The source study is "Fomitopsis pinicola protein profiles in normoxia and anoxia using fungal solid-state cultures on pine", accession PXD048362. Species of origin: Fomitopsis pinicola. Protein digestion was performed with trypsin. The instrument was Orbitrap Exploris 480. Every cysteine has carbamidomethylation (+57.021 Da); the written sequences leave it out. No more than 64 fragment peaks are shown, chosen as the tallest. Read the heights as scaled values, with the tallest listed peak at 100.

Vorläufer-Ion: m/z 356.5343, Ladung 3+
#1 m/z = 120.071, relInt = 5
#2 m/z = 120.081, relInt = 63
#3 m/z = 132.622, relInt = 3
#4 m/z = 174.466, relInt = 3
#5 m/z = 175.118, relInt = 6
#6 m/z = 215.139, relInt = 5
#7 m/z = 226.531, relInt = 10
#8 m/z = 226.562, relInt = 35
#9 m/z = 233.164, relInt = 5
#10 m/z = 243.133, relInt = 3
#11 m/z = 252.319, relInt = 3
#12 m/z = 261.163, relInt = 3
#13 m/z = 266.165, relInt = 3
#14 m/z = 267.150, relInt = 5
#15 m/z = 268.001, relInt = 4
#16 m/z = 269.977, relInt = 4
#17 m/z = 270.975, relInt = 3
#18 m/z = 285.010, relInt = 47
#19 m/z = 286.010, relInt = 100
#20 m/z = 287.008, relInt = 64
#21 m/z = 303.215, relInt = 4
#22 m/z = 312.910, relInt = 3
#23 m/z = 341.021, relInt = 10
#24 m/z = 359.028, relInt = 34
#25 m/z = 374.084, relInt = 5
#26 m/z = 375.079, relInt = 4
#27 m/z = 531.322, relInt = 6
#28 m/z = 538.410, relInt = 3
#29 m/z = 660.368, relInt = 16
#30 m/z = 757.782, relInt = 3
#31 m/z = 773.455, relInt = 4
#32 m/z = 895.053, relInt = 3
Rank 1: FFLEDLKR
Estimated probability: 99%
Alternative assignments: none in contention
Modified residues: none
Formula: C51H78N12O13
Monoisotopic mass: 1066.5811 Da
Precursor error: -0.1 ppm
Cleavages seen: 5 of 7
Assignments: 120.081 -> immonium F, 660.368 -> y5, 531.322 -> y4, 175.118 -> y1, 267.150 -> a2, 303.215 -> y2, 773.455 -> y6, 266.165 -> y4^2